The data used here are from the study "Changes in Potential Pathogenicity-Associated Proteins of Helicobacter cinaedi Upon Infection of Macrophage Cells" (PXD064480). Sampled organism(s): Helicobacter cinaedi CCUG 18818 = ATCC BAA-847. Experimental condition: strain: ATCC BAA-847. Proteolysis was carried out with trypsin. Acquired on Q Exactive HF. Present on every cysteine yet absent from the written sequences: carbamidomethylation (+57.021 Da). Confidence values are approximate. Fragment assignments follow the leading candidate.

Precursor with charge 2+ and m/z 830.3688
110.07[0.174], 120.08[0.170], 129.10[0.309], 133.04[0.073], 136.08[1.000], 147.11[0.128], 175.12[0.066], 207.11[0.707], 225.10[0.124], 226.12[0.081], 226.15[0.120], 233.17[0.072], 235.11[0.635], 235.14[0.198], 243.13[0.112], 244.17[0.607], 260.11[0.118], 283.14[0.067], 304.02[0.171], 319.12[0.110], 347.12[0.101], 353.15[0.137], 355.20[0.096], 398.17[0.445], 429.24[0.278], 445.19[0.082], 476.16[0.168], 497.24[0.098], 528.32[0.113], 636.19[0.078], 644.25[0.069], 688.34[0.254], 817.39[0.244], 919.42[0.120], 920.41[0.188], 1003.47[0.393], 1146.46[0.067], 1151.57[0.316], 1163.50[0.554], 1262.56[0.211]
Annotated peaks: y1+ 147.11, y2+ 244.17, y4+ 429.24, y5+ 528.32, y6+ 688.34, y7+ 817.39, y8+ 1003.47, y9+ 1163.50, y10+ 1262.56, b2+ 235.11, b3+ 398.17, b4+ 497.24, y1-H2O+ 129.10, y2-H2O+ 226.15, y3-NH3+ 355.20, a2+ 207.11, int(QP) 226.12, int(VC) 260.11, int(CW-CO) 319.12, int(CW) 347.12, int(CVGQ) 445.19, int(CWE) 476.16, int(CWEC) 636.19, imm F 120.08, imm C(cam) 133.04, imm Y 136.08
Ranked matches:
1) SFYVCWECVGQPK: 99%
Mods: only the fixed ones
Chemical formula: C75H106N18O21S2
Explained intensity: 79%
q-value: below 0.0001
Protein: YlxR domain-containing protein (HCBAA847_0077, A0AAI8MH28)
Precursor neutral mass: 1658.723 Da
Stretches of unproven order: S1-F2, G10-Q11